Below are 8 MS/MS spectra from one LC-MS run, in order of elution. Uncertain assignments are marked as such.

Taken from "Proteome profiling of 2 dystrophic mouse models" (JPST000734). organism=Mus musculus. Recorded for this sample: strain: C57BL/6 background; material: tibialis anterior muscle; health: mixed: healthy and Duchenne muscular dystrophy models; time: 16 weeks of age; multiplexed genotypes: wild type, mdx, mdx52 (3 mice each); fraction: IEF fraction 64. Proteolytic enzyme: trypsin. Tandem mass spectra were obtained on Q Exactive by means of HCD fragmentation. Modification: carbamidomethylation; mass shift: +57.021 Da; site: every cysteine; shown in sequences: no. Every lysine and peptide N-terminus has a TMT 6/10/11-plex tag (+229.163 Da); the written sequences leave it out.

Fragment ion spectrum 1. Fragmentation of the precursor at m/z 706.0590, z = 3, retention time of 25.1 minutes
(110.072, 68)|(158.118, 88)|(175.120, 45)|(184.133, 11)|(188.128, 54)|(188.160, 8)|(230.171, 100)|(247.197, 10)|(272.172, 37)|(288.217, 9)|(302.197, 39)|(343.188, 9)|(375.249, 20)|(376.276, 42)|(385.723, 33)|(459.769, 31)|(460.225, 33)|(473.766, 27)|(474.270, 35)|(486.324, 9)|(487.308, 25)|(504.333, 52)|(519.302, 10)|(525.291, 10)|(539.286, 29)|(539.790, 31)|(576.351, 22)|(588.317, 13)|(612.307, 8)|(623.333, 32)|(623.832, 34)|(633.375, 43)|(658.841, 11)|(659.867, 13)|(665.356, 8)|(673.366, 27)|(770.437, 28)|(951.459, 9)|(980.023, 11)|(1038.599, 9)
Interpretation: DDKEMPAVHEQK isolated at M+2, 99%
Observed mass: 2115.155 Da (M+2 peak)
What each peak is:
(110.072, 68) "immonium H"|(158.118, 88) "?"|(175.120, 45) "?"|(184.133, 11) "?"|(188.128, 54) "?"|(188.160, 8) "?"|(230.171, 100) "intact tag"|(247.197, 10) "?"|(272.172, 37) "?"|(288.217, 9) "?"|(302.197, 39) "?"|(343.188, 9) "?"|(375.249, 20) "?"|(376.276, 42) "y1"|(385.723, 33) "y4^2"|(459.769, 31) "?"|(460.225, 33) "b2"|(473.766, 27) "b4^2"|(474.270, 35) "b4^2 isotope"|(486.324, 9) "y2-18"|(487.308, 25) "y2-17"|(504.333, 52) "y2"|(519.302, 10) "y7^2"|(525.291, 10) "?"|(539.286, 29) "b5^2"|(539.790, 31) "b5^2 isotope"|(576.351, 22) "?"|(588.317, 13) "?"|(612.307, 8) "?"|(623.333, 32) "b7^2"|(623.832, 34) "b7^2 isotope"|(633.375, 43) "y3"|(658.841, 11) "?"|(659.867, 13) "?"|(665.356, 8) "?"|(673.366, 27) "?"|(770.437, 28) "y4"|(951.459, 9) "?"|(980.023, 11) "?"|(1038.599, 9) "?"

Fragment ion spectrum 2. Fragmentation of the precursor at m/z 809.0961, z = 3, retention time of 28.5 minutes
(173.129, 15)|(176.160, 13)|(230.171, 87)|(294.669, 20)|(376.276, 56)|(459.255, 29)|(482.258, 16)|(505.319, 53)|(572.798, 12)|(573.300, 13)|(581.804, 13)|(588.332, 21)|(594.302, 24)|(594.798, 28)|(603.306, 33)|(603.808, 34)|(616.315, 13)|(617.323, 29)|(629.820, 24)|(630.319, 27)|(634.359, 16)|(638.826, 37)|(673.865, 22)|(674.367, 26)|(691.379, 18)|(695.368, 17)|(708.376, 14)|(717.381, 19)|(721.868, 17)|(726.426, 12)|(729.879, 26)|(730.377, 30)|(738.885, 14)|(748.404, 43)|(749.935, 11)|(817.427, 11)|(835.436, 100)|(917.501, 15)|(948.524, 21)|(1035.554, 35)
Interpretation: SRDQ[+0.9840]SRSASALSISGGEEK isolated at M+1, 90%
Observed mass: 2424.266 Da (M+1 peak)
What each peak is:
(173.129, 15) "?"|(176.160, 13) "?"|(230.171, 87) "intact tag"|(294.669, 20) "b3^2"|(376.276, 56) "y1"|(459.255, 29) "?"|(482.258, 16) "?"|(505.319, 53) "y2"|(572.798, 12) "?"|(573.300, 13) "?"|(581.804, 13) "?"|(588.332, 21) "b3"|(594.302, 24) "b9-18^2"|(594.798, 28) "b9-17^2"|(603.306, 33) "b9^2"|(603.808, 34) "b9^2 isotope"|(616.315, 13) "?"|(617.323, 29) "?"|(629.820, 24) "b10-18^2"|(630.319, 27) "b10-17^2"|(634.359, 16) "y3"|(638.826, 37) "b10^2"|(673.865, 22) "?"|(674.367, 26) "?"|(691.379, 18) "y4"|(695.368, 17) "b11^2"|(708.376, 14) "?"|(717.381, 19) "b4"|(721.868, 17) "?"|(726.426, 12) "?"|(729.879, 26) "b12-18^2"|(730.377, 30) "b12-17^2"|(738.885, 14) "b12^2"|(748.404, 43) "y5"|(749.935, 11) "?"|(817.427, 11) "y6-18"|(835.436, 100) "y6"|(917.501, 15) "?"|(948.524, 21) "y7"|(1035.554, 35) "y8"

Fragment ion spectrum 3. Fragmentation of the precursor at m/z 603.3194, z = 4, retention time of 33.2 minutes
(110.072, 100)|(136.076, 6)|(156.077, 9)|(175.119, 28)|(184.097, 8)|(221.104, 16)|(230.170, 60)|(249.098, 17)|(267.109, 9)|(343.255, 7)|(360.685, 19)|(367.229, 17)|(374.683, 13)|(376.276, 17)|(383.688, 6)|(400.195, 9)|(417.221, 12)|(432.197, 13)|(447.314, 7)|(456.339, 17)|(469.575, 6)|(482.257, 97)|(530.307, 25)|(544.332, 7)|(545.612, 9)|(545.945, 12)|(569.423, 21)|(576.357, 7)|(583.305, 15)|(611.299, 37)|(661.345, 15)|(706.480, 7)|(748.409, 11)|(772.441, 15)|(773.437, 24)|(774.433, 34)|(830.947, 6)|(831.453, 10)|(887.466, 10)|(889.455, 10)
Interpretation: HDEHN[+0.9840]GKELDLMINQR isolated at M+2, 90%
Observed mass: 2409.248 Da (M+2 peak)
What each peak is:
(110.072, 100) "immonium H"|(136.076, 6) "?"|(156.077, 9) "?"|(175.119, 28) "y1"|(184.097, 8) "?"|(221.104, 16) "?"|(230.170, 60) "intact tag"|(249.098, 17) "int EH-18"|(267.109, 9) "int EH"|(343.255, 7) "?"|(360.685, 19) "?"|(367.229, 17) "b1"|(374.683, 13) "b4^2"|(376.276, 17) "?"|(383.688, 6) "?"|(400.195, 9) "y3-17"|(417.221, 12) "y3"|(432.197, 13) "b5^2"|(447.314, 7) "?"|(456.339, 17) "?"|(469.575, 6) "b8^3"|(482.257, 97) "b2"|(530.307, 25) "y4"|(544.332, 7) "int GKE"|(545.612, 9) "b10^3"|(545.945, 12) "b10^3 isotope"|(569.423, 21) "?"|(576.357, 7) "?"|(583.305, 15) "b11^3"|(611.299, 37) "b3"|(661.345, 15) "y5"|(706.480, 7) "?"|(748.409, 11) "?"|(772.441, 15) "?"|(773.437, 24) "y11^2"|(774.433, 34) "y6"|(830.947, 6) "y12^2"|(831.453, 10) "y12^2 isotope"|(887.466, 10) "?"|(889.455, 10) "y7"

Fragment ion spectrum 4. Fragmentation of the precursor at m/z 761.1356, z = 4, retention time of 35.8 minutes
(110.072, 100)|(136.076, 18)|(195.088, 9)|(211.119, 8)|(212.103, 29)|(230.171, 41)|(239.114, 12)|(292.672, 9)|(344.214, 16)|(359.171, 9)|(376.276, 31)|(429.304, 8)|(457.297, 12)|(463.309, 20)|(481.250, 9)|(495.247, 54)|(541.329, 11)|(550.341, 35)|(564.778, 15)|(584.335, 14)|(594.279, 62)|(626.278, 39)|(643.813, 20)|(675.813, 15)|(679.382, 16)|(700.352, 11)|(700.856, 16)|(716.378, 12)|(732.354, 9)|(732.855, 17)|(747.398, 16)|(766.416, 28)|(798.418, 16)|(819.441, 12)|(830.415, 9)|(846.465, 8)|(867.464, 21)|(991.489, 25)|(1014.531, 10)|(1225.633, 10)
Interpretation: RGAESSGDM[+15.9949]DVLLTHPNFTSESSK isolated at M+2, 99%
Observed mass: 3040.513 Da (M+2 peak)
What each peak is:
(110.072, 100) "immonium H"|(136.076, 18) "?"|(195.088, 9) "?"|(211.119, 8) "int TH-28"|(212.103, 29) "int PN"|(230.171, 41) "intact tag"|(239.114, 12) "int TH"|(292.672, 9) "?"|(344.214, 16) "?"|(359.171, 9) "int PNF"|(376.276, 31) "y1"|(429.304, 8) "?"|(457.297, 12) "?"|(463.309, 20) "y2"|(481.250, 9) "?"|(495.247, 54) "b8^2"|(541.329, 11) "?"|(550.341, 35) "y3"|(564.778, 15) "?"|(584.335, 14) "?"|(594.279, 62) "?"|(626.278, 39) "b10^2"|(643.813, 20) "?"|(675.813, 15) "b11^2"|(679.382, 16) "y4"|(700.352, 11) "?"|(700.856, 16) "?"|(716.378, 12) "?"|(732.354, 9) "b12^2"|(732.855, 17) "b12^2 isotope"|(747.398, 16) "?"|(766.416, 28) "y5"|(798.418, 16) "?"|(819.441, 12) "?"|(830.415, 9) "b14-18^2"|(846.465, 8) "?"|(867.464, 21) "y6"|(991.489, 25) "?"|(1014.531, 10) "y7"|(1225.633, 10) "y9"

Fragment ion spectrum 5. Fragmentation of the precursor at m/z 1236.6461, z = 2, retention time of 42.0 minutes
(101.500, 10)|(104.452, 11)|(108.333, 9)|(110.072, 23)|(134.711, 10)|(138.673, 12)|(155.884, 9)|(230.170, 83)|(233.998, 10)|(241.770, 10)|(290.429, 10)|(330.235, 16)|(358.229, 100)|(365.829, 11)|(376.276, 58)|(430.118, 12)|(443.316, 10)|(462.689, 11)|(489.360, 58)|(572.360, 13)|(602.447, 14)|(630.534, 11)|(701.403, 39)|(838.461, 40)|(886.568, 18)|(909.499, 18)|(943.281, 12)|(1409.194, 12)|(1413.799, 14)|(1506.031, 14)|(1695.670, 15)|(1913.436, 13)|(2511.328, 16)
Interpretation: QLTEHAVEGDCDFHILK isolated at M+2, 99%
Observed mass: 2471.278 Da (M+2 peak)
What each peak is:
(101.500, 10) "?"|(104.452, 11) "?"|(108.333, 9) "?"|(110.072, 23) "immonium H"|(134.711, 10) "?"|(138.673, 12) "?"|(155.884, 9) "?"|(230.170, 83) "intact tag"|(233.998, 10) "?"|(241.770, 10) "?"|(290.429, 10) "?"|(330.235, 16) "a1"|(358.229, 100) "b1"|(365.829, 11) "?"|(376.276, 58) "y1"|(430.118, 12) "?"|(443.316, 10) "a2"|(462.689, 11) "?"|(489.360, 58) "y2"|(572.360, 13) "b3"|(602.447, 14) "y3"|(630.534, 11) "?"|(701.403, 39) "b4"|(838.461, 40) "b5"|(886.568, 18) "y5"|(909.499, 18) "b6"|(943.281, 12) "?"|(1409.194, 12) "?"|(1413.799, 14) "?"|(1506.031, 14) "?"|(1695.670, 15) "?"|(1913.436, 13) "?"|(2511.328, 16) "?"

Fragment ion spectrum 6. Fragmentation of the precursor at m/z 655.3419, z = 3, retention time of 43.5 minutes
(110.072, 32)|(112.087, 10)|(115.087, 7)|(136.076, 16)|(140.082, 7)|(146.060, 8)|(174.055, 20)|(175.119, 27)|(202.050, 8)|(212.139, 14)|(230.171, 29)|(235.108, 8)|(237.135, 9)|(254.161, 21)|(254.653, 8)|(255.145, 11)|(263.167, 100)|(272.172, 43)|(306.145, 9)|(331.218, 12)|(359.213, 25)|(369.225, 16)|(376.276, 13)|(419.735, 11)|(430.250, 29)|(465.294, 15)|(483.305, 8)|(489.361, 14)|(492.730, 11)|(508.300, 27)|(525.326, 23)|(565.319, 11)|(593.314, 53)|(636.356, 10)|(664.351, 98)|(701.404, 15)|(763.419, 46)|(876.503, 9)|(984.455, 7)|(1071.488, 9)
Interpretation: EAYAVLSW[+31.9898]EEPRPR, 85% or another sequence or form, 15%
Observed mass: 1963.004 Da
What each peak is:
(110.072, 32) "?"|(112.087, 10) "immonium R-17"|(115.087, 7) "?"|(136.076, 16) "immonium Y"|(140.082, 7) "?"|(146.060, 8) "?"|(174.055, 20) "?"|(175.119, 27) "y1"|(202.050, 8) "?"|(212.139, 14) "?"|(230.171, 29) "intact tag"|(235.108, 8) "int AY"|(237.135, 9) "?"|(254.161, 21) "y2-18"|(254.653, 8) "y4-17^2"|(255.145, 11) "y2-17"|(263.167, 100) "y4^2"|(272.172, 43) "y2"|(306.145, 9) "int AYA"|(331.218, 12) "a1"|(359.213, 25) "b1"|(369.225, 16) "?"|(376.276, 13) "?"|(419.735, 11) "?"|(430.250, 29) "b2"|(465.294, 15) "?"|(483.305, 8) "?"|(489.361, 14) "?"|(492.730, 11) "y7-17^2"|(508.300, 27) "y4-17"|(525.326, 23) "y4"|(565.319, 11) "a3"|(593.314, 53) "b3"|(636.356, 10) "y5-18"|(664.351, 98) "b4"|(701.404, 15) "?"|(763.419, 46) "b5"|(876.503, 9) "b6"|(984.455, 7) "y7-17"|(1071.488, 9) "y8-17"

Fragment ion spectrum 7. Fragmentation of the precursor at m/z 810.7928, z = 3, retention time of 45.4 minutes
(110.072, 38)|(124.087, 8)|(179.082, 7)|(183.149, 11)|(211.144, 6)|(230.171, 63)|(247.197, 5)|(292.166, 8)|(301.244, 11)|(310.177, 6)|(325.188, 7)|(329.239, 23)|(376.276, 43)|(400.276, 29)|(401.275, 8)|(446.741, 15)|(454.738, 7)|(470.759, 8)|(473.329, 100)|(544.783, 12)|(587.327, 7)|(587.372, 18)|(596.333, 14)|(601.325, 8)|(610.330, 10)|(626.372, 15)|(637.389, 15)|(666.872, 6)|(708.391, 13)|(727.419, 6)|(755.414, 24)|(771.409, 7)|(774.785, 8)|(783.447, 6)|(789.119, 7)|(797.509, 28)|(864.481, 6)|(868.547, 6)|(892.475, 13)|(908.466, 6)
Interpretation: VAPEEHP[+15.9949]TLLTEAPLNPK, 65% or VAPEEH[+15.9949]PTLLTEAPLNPK, 5% or another sequence or form, 30%
Same sequence; the site is what is uncertain.
Observed mass: 2429.357 Da
What each peak is, assuming the first:
(110.072, 38) "immonium H"|(124.087, 8) "?"|(179.082, 7) "?"|(183.149, 11) "int PL-28"|(211.144, 6) "int PL"|(230.171, 63) "intact tag"|(247.197, 5) "?"|(292.166, 8) "?"|(301.244, 11) "a1"|(310.177, 6) "?"|(325.188, 7) "int PLN"|(329.239, 23) "b1"|(376.276, 43) "y1"|(400.276, 29) "b2"|(401.275, 8) "?"|(446.741, 15) "b6^2"|(454.738, 7) "?"|(470.759, 8) "?"|(473.329, 100) "y2"|(544.783, 12) "b8-18^2"|(587.327, 7) "?"|(587.372, 18) "y3"|(596.333, 14) "?"|(601.325, 8) "b9-18^2"|(610.330, 10) "b9^2"|(626.372, 15) "b4"|(637.389, 15) "?"|(666.872, 6) "b10^2"|(708.391, 13) "b11-18^2"|(727.419, 6) "a5"|(755.414, 24) "b5"|(771.409, 7) "?"|(774.785, 8) "?"|(783.447, 6) "?"|(789.119, 7) "?"|(797.509, 28) "y5"|(864.481, 6) "a6"|(868.547, 6) "y6"|(892.475, 13) "b6"|(908.466, 6) "?"

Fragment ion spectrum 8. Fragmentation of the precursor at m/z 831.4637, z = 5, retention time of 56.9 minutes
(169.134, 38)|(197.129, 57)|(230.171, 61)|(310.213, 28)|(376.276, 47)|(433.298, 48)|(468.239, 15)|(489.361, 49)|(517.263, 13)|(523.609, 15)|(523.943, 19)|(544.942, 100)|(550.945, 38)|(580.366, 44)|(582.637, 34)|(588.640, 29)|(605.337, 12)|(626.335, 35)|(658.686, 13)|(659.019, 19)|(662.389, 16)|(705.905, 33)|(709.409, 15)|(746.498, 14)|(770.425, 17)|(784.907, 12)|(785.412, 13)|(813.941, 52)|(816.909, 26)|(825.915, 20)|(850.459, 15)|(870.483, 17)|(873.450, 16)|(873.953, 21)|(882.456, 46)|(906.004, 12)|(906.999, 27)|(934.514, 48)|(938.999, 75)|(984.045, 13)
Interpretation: AM[+15.9949]ESHKDEFTIIPVLVGALSESKEQEFGK isolated at M+1, 95%
Observed mass: 4152.282 Da (M+1 peak)
What each peak is:
(169.134, 38) "int PV-28"|(197.129, 57) "int PV"|(230.171, 61) "intact tag"|(310.213, 28) "int IPV"|(376.276, 47) "y1"|(433.298, 48) "y2"|(468.239, 15) "b8^3"|(489.361, 49) "?"|(517.263, 13) "b9^3"|(523.609, 15) "?"|(523.943, 19) "?"|(544.942, 100) "?"|(550.945, 38) "b10^3"|(580.366, 44) "y3"|(582.637, 34) "?"|(588.640, 29) "b11^3"|(605.337, 12) "?"|(626.335, 35) "b12^3"|(658.686, 13) "b13^3"|(659.019, 19) "b13^3 isotope"|(662.389, 16) "y7^2"|(705.905, 33) "y8^2"|(709.409, 15) "y4"|(746.498, 14) "?"|(770.425, 17) "y9^2"|(784.907, 12) "?"|(785.412, 13) "?"|(813.941, 52) "y10^2"|(816.909, 26) "b10-18^2"|(825.915, 20) "b10^2"|(850.459, 15) "?"|(870.483, 17) "y11^2"|(873.450, 16) "b11-18^2"|(873.953, 21) "b11-18^2 isotope"|(882.456, 46) "b11^2"|(906.004, 12) "y12^2"|(906.999, 27) "?"|(934.514, 48) "y13^2"|(938.999, 75) "b12^2"|(984.045, 13) "y14^2"